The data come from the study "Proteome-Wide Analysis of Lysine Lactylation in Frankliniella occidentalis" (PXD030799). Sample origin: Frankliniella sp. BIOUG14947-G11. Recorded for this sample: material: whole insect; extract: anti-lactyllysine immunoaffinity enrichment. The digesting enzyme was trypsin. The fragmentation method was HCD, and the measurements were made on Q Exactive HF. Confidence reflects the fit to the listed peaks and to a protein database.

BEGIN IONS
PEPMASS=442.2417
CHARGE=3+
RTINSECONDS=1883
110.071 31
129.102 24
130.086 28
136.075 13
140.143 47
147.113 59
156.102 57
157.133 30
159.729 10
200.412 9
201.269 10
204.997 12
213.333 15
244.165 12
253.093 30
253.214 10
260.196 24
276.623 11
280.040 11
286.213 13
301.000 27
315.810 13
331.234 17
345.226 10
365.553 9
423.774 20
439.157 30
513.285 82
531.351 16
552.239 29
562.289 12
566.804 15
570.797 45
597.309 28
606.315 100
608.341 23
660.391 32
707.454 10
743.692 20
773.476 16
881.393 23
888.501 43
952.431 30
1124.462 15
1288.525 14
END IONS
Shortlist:
1. LADHDIEK(lac)AIK (0.90)
PTMs: lactylation on K8; Error: -0.1 ppm; Share of listed intensity explained: 61%; Bond coverage: 10 of 10; Order not fixed by the main ion series: none
Peak identities: H immonium at 110.071, y1-H2O at 129.102, y1-NH3 at 130.086, y1 at 147.113, a2 at 157.133, internal-DH at 253.093, y2 at 260.196, b5++ at 276.623, y3 at 331.234, internal-ADHD at 439.157, y8++ at 513.285, y4 at 531.351, b5 at 552.239, y9-NH3++ at 562.289, y9++ at 570.797, y10-H2O++ at 597.309, y10++ at 606.315, y5 at 660.391, y6 at 773.476, y7 at 888.501